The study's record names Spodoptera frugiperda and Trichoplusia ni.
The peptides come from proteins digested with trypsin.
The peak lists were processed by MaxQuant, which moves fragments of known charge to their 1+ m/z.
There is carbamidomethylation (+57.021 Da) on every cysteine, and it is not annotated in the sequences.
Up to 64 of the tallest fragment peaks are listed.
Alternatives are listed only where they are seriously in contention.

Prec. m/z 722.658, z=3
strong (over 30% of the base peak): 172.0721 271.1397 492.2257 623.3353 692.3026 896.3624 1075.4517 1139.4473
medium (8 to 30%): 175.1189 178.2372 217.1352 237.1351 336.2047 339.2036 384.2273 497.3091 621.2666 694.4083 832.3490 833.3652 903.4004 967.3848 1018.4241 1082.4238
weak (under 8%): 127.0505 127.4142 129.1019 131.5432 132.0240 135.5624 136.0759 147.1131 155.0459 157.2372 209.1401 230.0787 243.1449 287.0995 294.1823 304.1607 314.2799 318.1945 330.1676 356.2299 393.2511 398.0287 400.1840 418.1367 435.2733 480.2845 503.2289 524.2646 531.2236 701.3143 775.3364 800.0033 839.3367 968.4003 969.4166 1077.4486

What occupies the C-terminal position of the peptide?
The residue is arginine (R).

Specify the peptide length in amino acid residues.
It has 21 residues.

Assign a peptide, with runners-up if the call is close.
GNVLLMGDNIGDAGM(+15.99)AEGMER
Confidence in the match: confident

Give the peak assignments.
175.12 [y1]; 304.16 [y2]; 492.23 [y4]; 621.27 [y5]; 692.30 [y6]; 839.34 [y7]; 896.36 [y8]; 1082.42 [y10]; 1139.45 [y11]; 172.07 [b2]; 271.14 [b3]; 384.23 [b4]; 497.31 [b5]; 775.34 [y7-CH4SO]; 903.40 [y9-CH4SO]; 1018.42 [y10-CH4SO]; 1075.45 [y11-CH4SO]; 155.05 [b2-NH3]; 480.28 [b5-NH3]; 243.14 [a3]; 356.23 [a4]; 230.08 [DN internal]; 287.10 [GDN internal]; 400.18 [GDNI internal]; 418.14 [MGDN internal]

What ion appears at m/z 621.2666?
m/z 621.2666 is y5: the last 5 residues (EGMER), charge 1+.

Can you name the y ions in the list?
y1, y2, y4, y5, y6, y7, y8, y10 and y11.

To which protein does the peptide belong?
5'-nucleotidase (LOC113508579, A0A7E5X2R7, Trichoplusia ni), residues 229 to 249.

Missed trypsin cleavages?
Count: 0.